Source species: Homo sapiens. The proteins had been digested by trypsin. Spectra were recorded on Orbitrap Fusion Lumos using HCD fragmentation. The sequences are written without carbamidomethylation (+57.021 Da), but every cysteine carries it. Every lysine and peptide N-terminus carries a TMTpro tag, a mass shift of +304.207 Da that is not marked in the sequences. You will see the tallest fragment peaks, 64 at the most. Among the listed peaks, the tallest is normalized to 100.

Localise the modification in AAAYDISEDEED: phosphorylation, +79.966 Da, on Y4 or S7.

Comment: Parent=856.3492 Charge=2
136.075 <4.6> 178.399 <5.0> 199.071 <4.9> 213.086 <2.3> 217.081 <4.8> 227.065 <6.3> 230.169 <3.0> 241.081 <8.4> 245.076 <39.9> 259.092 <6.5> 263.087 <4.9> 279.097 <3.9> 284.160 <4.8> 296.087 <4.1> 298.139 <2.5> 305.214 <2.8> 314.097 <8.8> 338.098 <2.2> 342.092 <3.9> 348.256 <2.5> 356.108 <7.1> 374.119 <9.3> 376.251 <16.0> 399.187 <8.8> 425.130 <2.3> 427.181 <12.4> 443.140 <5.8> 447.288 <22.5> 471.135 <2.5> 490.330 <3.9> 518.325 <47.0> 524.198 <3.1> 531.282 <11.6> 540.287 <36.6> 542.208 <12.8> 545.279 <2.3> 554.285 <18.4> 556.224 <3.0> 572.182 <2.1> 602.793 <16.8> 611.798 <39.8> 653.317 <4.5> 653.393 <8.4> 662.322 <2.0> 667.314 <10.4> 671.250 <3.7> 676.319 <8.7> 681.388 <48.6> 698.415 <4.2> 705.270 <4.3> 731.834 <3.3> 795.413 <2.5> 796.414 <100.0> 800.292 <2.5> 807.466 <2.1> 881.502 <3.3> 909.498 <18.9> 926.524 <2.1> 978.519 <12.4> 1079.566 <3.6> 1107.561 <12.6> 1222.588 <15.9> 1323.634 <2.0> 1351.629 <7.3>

The modification is assigned to S7: AAAYDIS[Phospho]EDEED. On the basis of b4 at 681.388, b5 at 796.414 and b6 at 909.498, the site that fits is S7, not Y4.

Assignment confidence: very high, 99%
Peak labels: 136.075 is immonium Y | 241.081 is internal EE-H2O | 245.076 is y2-H2O | 259.092 is internal EE | 263.087 is y2 | 279.097 is internal YD | 305.214 is whole tag | 348.256 is a1 | 374.119 is y3-H2O | 376.251 is b1 | 447.288 is b2 | 490.330 is a3 | 518.325 is b3 | 653.393 is a4 | 681.388 is b4 | 796.414 is b5 | 881.502 is a6 | 909.498 is b6 | 978.519 is b7-H3PO4 | 1107.561 is b8-H3PO4 | 1222.588 is b9-H3PO4 | 1351.629 is b10-H3PO4